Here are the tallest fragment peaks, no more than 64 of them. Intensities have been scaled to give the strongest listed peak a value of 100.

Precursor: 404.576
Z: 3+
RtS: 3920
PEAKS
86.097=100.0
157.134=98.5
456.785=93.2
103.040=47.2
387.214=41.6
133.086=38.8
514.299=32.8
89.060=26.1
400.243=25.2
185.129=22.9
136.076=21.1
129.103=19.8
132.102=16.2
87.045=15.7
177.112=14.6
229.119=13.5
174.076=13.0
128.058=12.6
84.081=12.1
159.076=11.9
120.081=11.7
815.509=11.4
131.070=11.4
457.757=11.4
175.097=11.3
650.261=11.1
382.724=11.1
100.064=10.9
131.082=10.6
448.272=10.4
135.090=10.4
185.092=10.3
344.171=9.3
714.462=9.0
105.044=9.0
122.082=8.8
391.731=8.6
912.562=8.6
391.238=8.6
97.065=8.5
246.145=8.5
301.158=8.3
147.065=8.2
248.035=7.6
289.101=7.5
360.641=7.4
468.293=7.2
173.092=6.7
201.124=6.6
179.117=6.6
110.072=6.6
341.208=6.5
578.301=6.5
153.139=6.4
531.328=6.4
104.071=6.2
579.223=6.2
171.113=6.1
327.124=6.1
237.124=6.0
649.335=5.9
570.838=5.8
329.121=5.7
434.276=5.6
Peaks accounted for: 86.097 [L/I immonium] | 157.134 [a2] | 456.785 [y8++] | 514.299 [y9++] | 185.129 [b2] | 132.102 [y1] | 229.119 [y2-NH3] | 84.081 [K-NH3 immonium] | 815.509 [y7] | 448.272 [y8-NH3++] | 714.462 [y6] | 912.562 [y8] | 246.145 [y2] | 173.092 [internal-TA] | 570.838 [y10++]
Candidate peptides:
  ALDPTARKINL (0.99)
Mods: none | Elemental formula: C53H94N16O16 | Monoisotopic mass: 1210.7034 Da | Explained intensity: 43% | Bond coverage: 7 of 10 | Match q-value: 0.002 | Protein: ATP-dependent RNA helicase DDX54 (DDX54, Q8TDD1) | Taxon: Homo sapiens | Measured neutral mass: 1210.706 Da | Order not shown by the fragments: A6-I9

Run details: The sample is from Homo sapiens. The sample: strain: HAP1; material: cultured cells; extract: HLA class I immunopeptides (W6/32 immunoprecipitation). Keep in mind that nobody digested this sample with a protease before measuring it. The fragmentation method was HCD, and the measurements were made on Q Exactive HF.